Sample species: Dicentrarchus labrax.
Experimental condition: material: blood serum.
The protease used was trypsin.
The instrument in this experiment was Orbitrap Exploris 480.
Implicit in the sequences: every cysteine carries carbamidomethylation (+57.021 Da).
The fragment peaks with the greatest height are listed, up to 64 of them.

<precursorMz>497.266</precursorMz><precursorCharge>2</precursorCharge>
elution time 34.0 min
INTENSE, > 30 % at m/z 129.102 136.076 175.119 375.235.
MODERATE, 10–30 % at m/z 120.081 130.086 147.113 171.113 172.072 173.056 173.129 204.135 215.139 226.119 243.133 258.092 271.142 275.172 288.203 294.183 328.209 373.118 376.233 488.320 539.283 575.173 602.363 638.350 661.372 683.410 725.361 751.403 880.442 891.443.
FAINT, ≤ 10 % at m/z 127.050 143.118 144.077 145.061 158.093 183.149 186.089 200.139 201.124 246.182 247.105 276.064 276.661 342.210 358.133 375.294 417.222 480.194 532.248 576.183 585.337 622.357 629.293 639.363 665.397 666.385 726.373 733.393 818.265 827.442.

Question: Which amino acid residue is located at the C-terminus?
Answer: It is lysine (K).

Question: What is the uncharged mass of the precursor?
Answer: In daltons, 992.517, from (m/z − 1.00728) × 2.

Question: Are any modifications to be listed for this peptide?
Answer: Negative.

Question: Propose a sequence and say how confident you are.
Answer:
1. IEETQVFK 0.98

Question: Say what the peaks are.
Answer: immonium F at 120.081 | y1-H2O at 129.102 | y1-NH3 at 130.086 | y1 at 147.113 | a2 at 215.139 | b2 at 243.133 | y2 at 294.183 | y5 at 622.357 | y6-H2O at 733.393 | y6 at 751.403 | y7 at 880.442

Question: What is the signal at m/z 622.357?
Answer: That peak, m/z 622.357, is y5: the last 5 residues (TQVFK), charge 1+.